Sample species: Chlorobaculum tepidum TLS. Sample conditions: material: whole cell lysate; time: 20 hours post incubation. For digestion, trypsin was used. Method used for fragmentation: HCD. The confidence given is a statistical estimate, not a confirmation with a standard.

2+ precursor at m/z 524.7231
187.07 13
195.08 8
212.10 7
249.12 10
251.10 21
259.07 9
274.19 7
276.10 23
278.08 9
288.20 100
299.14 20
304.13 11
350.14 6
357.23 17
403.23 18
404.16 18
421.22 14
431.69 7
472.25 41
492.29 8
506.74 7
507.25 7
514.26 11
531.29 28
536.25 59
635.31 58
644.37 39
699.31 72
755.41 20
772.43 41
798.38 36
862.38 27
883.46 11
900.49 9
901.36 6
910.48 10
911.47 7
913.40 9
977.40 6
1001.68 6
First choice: ADYYDM[Oxidation]VR
Confidence in the match: 99%
Other contenders: nothing close
Modifications: oxidation on M6
Chemical formula: C45H65N11O16S
Monoisotopic mass: 1047.4331 Da
Precursor mass error: -1.4 ppm
Backbone bonds with an ion: 6 of 7
Organism: Chlorobaculum tepidum
Residues the ladder does not order: V7-R8
Peak labels:
- 274.19: y2 +VR
- 421.22: y3 +M[Oxidation]
- 536.25: y4 +D
- 699.31: y5 +Y
- 862.38: y6 +Y
- 431.69: y6²⁺
- 977.40: y7 +D
- 187.07: b2 +AD
- 350.14: b3 +Y
- 357.23: y3-CH4SO
- 472.25: y4-CH4SO
- 635.31: y5-CH4SO
- 798.38: y6-CH4SO
- 913.40: y7-CH4SO
Likely also present: M[Oxidation]QQLQDLR (2+, m/z 524.27): b2 276.10, y2 288.20, y3 403.23, b3 404.16, y4 531.29, y5 644.37, y6 772.43, y7 900.49